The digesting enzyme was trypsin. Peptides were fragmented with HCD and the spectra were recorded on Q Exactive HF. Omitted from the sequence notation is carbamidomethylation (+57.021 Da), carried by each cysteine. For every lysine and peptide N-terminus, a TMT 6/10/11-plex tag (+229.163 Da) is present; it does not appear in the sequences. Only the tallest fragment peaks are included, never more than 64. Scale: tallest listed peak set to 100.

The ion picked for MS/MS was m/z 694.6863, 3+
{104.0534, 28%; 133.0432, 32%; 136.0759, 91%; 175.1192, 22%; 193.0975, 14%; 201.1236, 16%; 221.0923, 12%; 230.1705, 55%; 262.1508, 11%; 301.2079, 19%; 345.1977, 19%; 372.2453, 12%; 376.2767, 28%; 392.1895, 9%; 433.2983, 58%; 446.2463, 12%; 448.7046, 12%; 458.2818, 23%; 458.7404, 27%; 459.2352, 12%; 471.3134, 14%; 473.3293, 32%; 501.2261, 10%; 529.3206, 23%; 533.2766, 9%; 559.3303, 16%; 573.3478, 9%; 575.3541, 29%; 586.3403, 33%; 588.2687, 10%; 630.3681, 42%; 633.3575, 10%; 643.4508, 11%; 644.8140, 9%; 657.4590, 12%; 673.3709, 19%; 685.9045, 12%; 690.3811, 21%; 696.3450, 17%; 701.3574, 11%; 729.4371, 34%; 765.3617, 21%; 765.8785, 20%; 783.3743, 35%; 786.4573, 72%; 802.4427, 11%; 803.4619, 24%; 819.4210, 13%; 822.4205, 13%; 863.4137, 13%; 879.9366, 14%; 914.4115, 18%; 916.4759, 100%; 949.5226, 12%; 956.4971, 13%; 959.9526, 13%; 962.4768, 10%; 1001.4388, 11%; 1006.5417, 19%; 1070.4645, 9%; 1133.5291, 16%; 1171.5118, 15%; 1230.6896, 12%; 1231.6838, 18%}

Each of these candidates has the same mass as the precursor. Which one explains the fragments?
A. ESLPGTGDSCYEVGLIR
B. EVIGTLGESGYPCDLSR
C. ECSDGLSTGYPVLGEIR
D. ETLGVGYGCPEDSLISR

D, sequence ETLGVGYGCPEDSLISR. Matches among the b and y ions: 3 for A, 4 for B, 1 for C and 14 for D.

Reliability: 0.99
Interpreted peaks: y1 at 175.1192; y2 at 262.1508; y5 at 575.3541; y6 at 690.3811; y7 at 819.4210; y8 at 916.4759; y8++ at 458.7404; y10 at 1133.5291; b3 at 573.3478; b4 at 630.3681; b5 at 729.4371; b6 at 786.4573; b7 at 949.5226; b8 at 1006.5417; Imm-C(cam) at 133.0432; Imm-Y at 136.0759; whole tag at 230.1705